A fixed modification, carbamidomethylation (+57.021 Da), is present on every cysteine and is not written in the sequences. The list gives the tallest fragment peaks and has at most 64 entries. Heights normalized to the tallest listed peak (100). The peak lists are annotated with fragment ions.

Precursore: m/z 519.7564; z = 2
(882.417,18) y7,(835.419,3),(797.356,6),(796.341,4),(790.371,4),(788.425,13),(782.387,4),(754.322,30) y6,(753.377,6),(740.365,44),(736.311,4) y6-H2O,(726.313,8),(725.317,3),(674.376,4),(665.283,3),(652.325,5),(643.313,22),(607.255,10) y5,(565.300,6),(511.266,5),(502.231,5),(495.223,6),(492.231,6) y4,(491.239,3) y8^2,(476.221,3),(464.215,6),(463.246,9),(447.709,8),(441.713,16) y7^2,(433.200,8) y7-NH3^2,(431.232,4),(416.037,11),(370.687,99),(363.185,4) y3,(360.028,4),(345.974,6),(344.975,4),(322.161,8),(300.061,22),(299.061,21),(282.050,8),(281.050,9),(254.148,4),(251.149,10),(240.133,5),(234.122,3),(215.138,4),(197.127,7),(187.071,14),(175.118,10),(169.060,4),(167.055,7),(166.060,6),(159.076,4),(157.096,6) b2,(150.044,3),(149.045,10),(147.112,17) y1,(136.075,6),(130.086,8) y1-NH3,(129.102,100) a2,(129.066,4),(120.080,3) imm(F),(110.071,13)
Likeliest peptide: GVKFDESEK
Match confidence: 99%
Runners-up: none found
Mods: none
Molecular formula: C45H71N11O17
Calculated mass: 1037.5029 Da
Precursor error: -4.5 ppm
Measured neutral mass: 1037.498 Da
Order taken from the database: S7-E8

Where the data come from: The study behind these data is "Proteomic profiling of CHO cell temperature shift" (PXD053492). In terms of species, the sample is from Cricetulus griseus. Sample details: strain: CHO-K1 (monoclonal antibody producing); material: cells; medium: SFM-II; treatment: temperature shift to 31 °C. Peptides were generated by digestion with trypsin. Measured on Orbitrap Eclipse (HCD).